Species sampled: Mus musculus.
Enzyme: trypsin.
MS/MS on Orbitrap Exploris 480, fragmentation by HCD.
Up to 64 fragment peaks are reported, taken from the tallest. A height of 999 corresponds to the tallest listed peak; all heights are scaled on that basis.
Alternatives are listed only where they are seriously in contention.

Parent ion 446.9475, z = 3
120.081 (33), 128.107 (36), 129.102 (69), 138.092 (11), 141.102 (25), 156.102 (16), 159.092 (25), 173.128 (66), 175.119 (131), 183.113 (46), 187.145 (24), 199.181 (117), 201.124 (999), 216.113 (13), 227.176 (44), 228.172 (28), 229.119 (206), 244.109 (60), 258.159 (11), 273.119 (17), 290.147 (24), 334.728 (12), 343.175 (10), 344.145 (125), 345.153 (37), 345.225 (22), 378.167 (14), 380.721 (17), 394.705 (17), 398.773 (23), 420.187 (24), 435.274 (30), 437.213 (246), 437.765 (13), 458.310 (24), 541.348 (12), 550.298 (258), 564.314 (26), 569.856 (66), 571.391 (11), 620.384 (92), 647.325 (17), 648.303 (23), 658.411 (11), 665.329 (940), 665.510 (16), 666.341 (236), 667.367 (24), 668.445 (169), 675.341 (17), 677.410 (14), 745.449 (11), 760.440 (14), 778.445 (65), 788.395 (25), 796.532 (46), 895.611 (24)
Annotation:
175.119  y1+
345.225  y3+
458.310  y4+
571.391  y5+
668.445  y6+
334.728  y6++
796.532  y7+
398.773  y7++
895.611  y8+
541.348  y9++
569.856  y10++
620.384  y11++
201.124  b2+
183.113  b2-H2O+
173.128  a2+
343.175  internal GWV
345.153  internal TGW
159.092  imm W
Potential peptides: {"VTGWVKPIIIGR": "99%"}
Intensity explained: 38%
Bonds covered: 10 of 11
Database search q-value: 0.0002
Source protein: Isocitrate dehydrogenase [NADP] cytoplasmic (Idh1, O88844)
Protein positions: 121-132
Protein's organism: Mus musculus